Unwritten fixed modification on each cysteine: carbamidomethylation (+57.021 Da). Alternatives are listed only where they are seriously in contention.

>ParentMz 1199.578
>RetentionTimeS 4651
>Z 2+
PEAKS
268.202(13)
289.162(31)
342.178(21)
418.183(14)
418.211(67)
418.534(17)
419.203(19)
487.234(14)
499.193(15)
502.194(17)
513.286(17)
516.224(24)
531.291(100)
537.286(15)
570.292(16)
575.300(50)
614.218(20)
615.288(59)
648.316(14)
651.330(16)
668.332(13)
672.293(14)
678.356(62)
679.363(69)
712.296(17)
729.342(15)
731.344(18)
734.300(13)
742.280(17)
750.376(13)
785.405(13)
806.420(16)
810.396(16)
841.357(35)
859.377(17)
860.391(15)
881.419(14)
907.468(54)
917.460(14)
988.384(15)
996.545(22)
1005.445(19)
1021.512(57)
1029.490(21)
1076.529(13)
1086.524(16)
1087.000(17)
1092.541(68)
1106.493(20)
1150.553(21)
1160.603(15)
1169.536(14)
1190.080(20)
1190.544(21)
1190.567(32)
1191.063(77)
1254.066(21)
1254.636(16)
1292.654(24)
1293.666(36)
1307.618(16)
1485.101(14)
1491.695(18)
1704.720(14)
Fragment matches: y2 289.162; y3 418.211; y4 531.291; y5 678.356; y6 806.420; y7 907.468; y8 1021.512; y9 1092.541; y11 1292.654; b3 342.178; b5 615.288; b6 729.342; b8 1005.445; b9 1106.493; b13 1491.695; y4-H2O 513.286; b6-NH3 712.296; b7-NH3 841.357; precursor-H2O^2 1190.567; precursor-NH3^2 1191.063; internal QNCL 516.224; y11 isotope 1293.666
Interpretation: VQNCLNEFTSLANTQFIENR, firm
Modified residues: only the fixed ones
Theoretical neutral mass: 2397.1383 Da
Bonds covered: 13 of 19
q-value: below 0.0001
Measured neutral mass: 2397.141 Da
Stretches of unproven order: V1-N3, C4-L5, E7-F8, S10-L11, N19-R20

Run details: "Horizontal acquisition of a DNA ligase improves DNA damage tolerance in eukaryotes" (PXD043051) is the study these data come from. Species of origin: Adineta vaga. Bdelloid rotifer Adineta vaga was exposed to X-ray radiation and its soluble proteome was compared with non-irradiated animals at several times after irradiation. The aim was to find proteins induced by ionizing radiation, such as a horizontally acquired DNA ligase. Sample conditions: material: whole animal soluble protein extract. Digestion was done with trypsin. The instrument in this experiment was timsTOF Pro.